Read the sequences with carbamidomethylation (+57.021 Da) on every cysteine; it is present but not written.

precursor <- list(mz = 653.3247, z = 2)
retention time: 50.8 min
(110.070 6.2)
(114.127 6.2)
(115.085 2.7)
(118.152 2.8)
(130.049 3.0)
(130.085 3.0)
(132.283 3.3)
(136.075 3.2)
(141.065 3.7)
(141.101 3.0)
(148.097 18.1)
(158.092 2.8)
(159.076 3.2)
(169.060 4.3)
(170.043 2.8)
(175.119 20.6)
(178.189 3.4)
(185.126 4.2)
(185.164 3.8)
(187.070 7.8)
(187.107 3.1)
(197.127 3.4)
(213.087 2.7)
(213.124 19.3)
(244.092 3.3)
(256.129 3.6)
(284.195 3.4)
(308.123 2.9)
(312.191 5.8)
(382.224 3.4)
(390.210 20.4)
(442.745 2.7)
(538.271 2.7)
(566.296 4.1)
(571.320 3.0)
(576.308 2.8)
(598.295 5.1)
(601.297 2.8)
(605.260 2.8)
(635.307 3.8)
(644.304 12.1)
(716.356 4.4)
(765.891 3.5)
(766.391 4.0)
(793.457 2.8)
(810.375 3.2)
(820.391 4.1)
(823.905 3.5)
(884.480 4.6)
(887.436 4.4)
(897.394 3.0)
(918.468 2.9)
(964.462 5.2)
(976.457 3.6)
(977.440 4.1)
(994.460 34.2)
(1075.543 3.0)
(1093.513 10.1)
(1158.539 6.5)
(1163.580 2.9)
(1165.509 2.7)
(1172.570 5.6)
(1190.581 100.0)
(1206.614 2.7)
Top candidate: [+28.0313]-SPVPSAFSDQSR - strong
Modifications: dimethylation on the N-terminus; Monoisotopic mass: 1304.6361 Da; Precursor error: -0.9 ppm; Share of listed intensity explained: 56%; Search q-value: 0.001; Protein: Serine/arginine repetitive matrix protein 2 (Srrm2, Q8BTI8); Protein positions: 2404-2415; Protein's organism: Mus musculus; Measured neutral mass: 1304.635 Da; Residues the ladder does not order: P4-S5, A6-D9, Q10-S11
Peak identities: 175.119 -> y(1) +R | 390.210 -> y(3) +QS | 810.375 -> y(7) | 994.460 -> y(9) +PS | 1190.581 -> y(11) +PV | 213.124 -> b(2) +[+28.0313]-SP | 312.191 -> b(3) +V | 158.092 -> y(1)-NH3 | 976.457 -> y(9)-H2O | 977.440 -> y(9)-NH3 | 1172.570 -> y(11)-H2O | 185.126 -> a(2) | 284.195 -> a(3) | 141.065 -> SA-H2O internal | 159.076 -> SA internal | 197.127 -> PV internal | 244.092 -> DQ internal | 256.129 -> PSA internal | 605.260 -> PSAFSD internal

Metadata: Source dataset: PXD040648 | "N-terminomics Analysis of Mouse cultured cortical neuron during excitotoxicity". The biological source of the sample is Mus musculus. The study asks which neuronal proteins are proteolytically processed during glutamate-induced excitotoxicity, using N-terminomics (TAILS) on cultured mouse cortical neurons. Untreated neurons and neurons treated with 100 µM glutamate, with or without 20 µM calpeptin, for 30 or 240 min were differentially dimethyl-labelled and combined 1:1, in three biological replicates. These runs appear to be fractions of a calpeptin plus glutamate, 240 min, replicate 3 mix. Sample details: strain: C57BL/6; material: primary cortical neurons (embryonic, 7 days in vitro); medium: neurobasal medium with B27; extract: N-terminal peptide enrichment (TAILS); fraction: fraction 1. The digest was prepared with trypsin. Note that the data were acquired on LTQ Orbitrap with HCD fragmentation.